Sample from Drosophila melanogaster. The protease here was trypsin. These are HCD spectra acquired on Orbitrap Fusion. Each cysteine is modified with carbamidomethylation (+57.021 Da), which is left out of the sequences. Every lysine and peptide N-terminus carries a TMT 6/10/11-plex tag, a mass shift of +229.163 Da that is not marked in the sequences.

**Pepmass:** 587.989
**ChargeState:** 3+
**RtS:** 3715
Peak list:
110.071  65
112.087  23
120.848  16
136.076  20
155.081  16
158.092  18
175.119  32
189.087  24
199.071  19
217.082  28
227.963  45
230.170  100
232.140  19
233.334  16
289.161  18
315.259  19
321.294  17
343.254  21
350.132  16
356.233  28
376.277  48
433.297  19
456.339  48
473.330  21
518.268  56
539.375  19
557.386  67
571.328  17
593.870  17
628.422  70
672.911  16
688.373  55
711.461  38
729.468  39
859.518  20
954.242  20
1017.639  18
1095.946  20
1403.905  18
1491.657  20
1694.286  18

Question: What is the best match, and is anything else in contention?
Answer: LLTATESEVATQNR
Chance of being right: 99%

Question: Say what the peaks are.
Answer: 175.119 y1 | 289.161 y2 | 518.268 y4 | 688.373 y6 | 343.254 b1 | 456.339 b2 | 557.386 b3 | 628.422 b4 | 729.468 b5 | 158.092 y1-NH3 | 539.375 b3-H2O | 711.461 b5-H2O | 315.259 a1 | 189.087 ES-CO internal | 199.071 ES-H2O internal | 217.082 ES internal | 112.087 R-NH3 immonium | 230.170 cleaved tag